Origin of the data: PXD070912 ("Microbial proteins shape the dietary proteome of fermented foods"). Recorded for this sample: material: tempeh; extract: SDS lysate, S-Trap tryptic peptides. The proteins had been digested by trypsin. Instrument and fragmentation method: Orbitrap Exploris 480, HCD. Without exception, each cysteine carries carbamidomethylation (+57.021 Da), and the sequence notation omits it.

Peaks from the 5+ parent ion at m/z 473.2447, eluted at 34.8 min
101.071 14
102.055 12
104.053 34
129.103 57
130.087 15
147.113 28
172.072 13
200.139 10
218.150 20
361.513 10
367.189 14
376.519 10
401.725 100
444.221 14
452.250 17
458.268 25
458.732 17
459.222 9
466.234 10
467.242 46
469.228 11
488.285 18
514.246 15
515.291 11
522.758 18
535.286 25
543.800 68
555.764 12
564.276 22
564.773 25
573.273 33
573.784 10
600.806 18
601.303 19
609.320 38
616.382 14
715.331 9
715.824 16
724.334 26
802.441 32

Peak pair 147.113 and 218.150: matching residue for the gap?
The separation is 71.037, consistent with alanine (A) at residue mass 71.037.

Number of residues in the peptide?
It has 22 residues.

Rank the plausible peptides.
#1 GRTEEKTNQTMGNIGEKAQAAK 99%

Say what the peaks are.
101.071: Imm-Q
102.055: Imm-E
104.053: Imm-M
129.103: y1-H2O
130.087: y1-NH3
147.113: y1
172.072: int GN
200.139: y2-H2O
218.150: y2
401.725: y8++
444.221: b4
458.268: y9++
458.732: b8++
488.285: y5
514.246: b9-NH3++
515.291: y10++
522.758: b9++
535.286: y11-NH3++
543.800: y11++
564.276: b10-H2O++
564.773: b10-NH3++
600.806: y12-NH3++
601.303: y12-NH3++ 13C
609.320: y12++
616.382: y6
715.331: b13-H2O++
715.824: b13-NH3++
724.334: b13++
802.441: y8

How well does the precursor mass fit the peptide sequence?
The calculated m/z equals 473.2414; accordingly, the error equals +7.0 ppm.

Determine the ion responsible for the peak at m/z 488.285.
The peak at m/z 488.285 is y5: the last 5 residues (AQAAK), charge 1+.

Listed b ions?
b4, b8, b9 and b13.